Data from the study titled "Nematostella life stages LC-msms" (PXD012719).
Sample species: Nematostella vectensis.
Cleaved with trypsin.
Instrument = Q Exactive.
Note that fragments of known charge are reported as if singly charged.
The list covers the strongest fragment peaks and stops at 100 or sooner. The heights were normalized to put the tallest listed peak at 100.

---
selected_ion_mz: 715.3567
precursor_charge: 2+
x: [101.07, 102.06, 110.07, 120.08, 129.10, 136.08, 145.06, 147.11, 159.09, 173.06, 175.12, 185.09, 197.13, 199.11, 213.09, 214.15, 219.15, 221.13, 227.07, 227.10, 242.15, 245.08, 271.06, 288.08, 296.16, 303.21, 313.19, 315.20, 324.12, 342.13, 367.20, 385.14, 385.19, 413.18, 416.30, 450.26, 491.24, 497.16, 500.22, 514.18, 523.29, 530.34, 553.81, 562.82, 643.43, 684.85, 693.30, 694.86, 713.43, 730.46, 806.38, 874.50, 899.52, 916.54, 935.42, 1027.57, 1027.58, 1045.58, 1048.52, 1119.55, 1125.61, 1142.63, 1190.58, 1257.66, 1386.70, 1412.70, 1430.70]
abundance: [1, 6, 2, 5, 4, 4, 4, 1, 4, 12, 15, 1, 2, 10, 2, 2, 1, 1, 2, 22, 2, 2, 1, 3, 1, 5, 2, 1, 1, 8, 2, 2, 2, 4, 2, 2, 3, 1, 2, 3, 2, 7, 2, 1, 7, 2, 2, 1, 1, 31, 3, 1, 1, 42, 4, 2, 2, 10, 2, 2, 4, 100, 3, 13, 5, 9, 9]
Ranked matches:
1. [+43.0058]-EDPEWSLNIKR - 90%
Mods: carbamylation on the N-terminus
Calculated mass: 1428.6997 Da
Protein: Vitellogenin (NEMVEDRAFT_v1g205229, A7S177)
Species: Nematostella vectensis
Peaks accounted for:
175.12	y1
303.21	y2
416.30	y3
530.34	y4
643.43	y5
730.46	y6
916.54	y7
1045.58	y8
523.29	y8 2+
1142.63	y9
1257.66	y10
173.06	b1
288.08	b2
385.14	b3
514.18	b4
713.43	y6-NH3
450.26	y7-NH3 2+
1027.57	y8-H2O
1125.61	y9-NH3
145.06	a1
185.09	int DP-CO
199.11	int PE-CO
213.09	int DP
227.10	int PE
324.12	int DPE-H2O
342.13	int DPE
413.18	int PEW
102.06	immonium E
159.09	immonium W